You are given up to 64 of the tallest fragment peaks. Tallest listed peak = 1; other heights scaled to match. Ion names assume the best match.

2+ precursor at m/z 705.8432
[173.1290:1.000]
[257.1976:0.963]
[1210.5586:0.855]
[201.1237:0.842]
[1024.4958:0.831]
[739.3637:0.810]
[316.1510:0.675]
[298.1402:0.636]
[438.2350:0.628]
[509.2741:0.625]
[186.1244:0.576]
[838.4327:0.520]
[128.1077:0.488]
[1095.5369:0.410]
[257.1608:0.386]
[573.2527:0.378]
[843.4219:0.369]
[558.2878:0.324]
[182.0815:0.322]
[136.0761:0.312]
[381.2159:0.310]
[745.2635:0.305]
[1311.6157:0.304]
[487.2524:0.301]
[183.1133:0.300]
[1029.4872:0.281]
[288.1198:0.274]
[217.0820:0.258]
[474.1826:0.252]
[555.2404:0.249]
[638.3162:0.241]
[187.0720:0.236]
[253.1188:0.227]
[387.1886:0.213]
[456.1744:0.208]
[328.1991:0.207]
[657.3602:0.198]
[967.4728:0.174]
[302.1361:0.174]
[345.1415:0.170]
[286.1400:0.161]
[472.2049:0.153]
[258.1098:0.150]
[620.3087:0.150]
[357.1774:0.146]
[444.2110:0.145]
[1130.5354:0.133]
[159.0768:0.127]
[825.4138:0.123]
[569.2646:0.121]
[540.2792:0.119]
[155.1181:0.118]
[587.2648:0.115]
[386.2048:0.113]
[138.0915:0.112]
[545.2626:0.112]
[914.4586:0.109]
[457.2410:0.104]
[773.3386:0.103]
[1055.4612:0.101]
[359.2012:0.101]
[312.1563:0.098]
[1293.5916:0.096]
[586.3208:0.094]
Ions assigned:
  136.0761 imm Y
  159.0768 int DA-CO
  173.1290 a2+
  182.0815 y1+
  183.1133 b2-H2O+
  186.1244 int GK
  187.0720 int DA
  201.1237 b2+
  217.0820 int TD
  253.1188 y2+
  257.1608 int AGK
  258.1098 int AGE
  286.1400 int GEV
  288.1198 int TDA
  298.1402 b3-H2O+
  302.1361 int TEA
  316.1510 b3+
  328.1991 int AGKA
  345.1415 int TDAG
  357.1774 int AGEV
  381.2159 y3+
  386.2048 int EAGK
  387.1886 b4+
  438.2350 y4+
  444.2110 b5+
  509.2741 y5+
  555.2404 b6-H2O+
  573.2527 b6+
  620.3087 y6-H2O+
  638.3162 y6+
  739.3637 y7+
  838.4327 y8+
  967.4728 y9+
  1024.4958 y10+
  1095.5369 y11+
  1210.5586 y12+
  1293.5916 y13-H2O+
  1311.6157 y13+
Top candidate: VTDAGEVTEAGKAY 99%
Mods: none; Molecular formula: C60H95N15O24; Calculated monoisotopic mass: 1409.6674 Da; Precursor error: +3.1 ppm; Backbone bonds with an ion: 13 of 13; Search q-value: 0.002; Source protein: Stalled ribosome sensor GCN1 (GCN1, Q92616); Protein positions: 624-637; Protein's organism: Homo sapiens; Order not fixed by the main ion series: none

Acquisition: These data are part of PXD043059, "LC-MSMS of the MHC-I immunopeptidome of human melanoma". The sample was prepared from Homo sapiens. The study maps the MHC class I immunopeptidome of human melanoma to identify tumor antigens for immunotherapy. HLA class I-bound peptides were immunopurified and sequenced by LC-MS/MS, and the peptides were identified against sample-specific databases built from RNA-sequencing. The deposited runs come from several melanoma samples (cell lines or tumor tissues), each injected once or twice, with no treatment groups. Sample conditions: extract: MHC class I immunoprecipitated peptides. No protease step here; the peptides were measured undigested. The experiment used orbitrap as its mass spectrometer.